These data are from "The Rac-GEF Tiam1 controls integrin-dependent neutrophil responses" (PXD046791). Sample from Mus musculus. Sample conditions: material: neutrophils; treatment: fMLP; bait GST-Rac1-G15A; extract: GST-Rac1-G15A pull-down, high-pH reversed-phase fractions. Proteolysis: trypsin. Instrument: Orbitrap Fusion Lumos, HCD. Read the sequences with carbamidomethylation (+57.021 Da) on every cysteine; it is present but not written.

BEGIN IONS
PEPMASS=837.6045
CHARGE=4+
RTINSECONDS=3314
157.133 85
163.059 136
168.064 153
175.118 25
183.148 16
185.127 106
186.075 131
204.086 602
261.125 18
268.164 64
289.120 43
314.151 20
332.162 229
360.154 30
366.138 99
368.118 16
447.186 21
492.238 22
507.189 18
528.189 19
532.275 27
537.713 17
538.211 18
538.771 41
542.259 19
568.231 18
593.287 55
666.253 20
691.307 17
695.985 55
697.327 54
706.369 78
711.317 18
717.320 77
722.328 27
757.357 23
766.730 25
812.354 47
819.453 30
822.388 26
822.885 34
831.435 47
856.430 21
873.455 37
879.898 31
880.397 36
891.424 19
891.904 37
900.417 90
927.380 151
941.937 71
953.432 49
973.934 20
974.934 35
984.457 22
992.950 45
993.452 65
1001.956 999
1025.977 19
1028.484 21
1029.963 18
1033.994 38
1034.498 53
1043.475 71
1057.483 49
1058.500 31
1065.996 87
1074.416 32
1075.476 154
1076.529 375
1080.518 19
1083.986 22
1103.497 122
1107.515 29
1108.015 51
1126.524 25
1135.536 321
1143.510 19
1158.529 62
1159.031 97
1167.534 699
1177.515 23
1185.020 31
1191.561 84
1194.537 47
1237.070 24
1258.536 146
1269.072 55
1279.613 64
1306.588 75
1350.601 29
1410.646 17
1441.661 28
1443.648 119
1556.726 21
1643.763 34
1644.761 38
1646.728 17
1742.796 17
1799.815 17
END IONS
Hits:
1) ALM[+15.9949]PFDSLHDDPCLLTN[+1216.4229]R (prob. 0.90)
Modified residues: oxidation on M3 and an N-glycan of composition HexNAc2Hex5 on N17; Formula: C137H219N27O65S2; Theoretical neutral mass: 3346.4103 Da; Explained intensity: 40%; Bonds covered: 8 of 17; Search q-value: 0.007; Protein match: Myeloperoxidase (Mpo, P11247); Neutral mass: 3346.389 Da
What each peak is: [(157.133, "a2"), (168.064, "HexNAc-2H2O"), (175.118, "y1"), (185.127, "b2"), (186.075, "HexNAc-H2O"), (204.086, "HexNAc"), (268.164, "b3-CH4SO"), (314.151, "b3-H2O"), (332.162, "b3"), (360.154, "PFD internal"), (366.138, "HexHexNAc"), (368.118, "HDD internal"), (447.186, "PFDS internal"), (507.189, "M[+15.9949]PFD internal"), (528.189, "Hex2HexNAc"), (691.307, "b6"), (697.327, "PFDSLH internal"), (856.430, "y7-NH3"), (873.455, "y7"), (891.424, "b8"), (891.904, "y15-NH3^2+"), (900.417, "y15^2+"), (941.937, "y16-CH4SO^2+"), (973.934, "y16^2+"), (1028.484, "b9"), (1065.996, "Y0^2+"), (1143.510, "b10"), (1167.534, "Y1^2+"), (1194.537, "b11-CH4SO"), (1258.536, "b11"), (1269.072, "Y2^2+"), (1799.815, "y15")]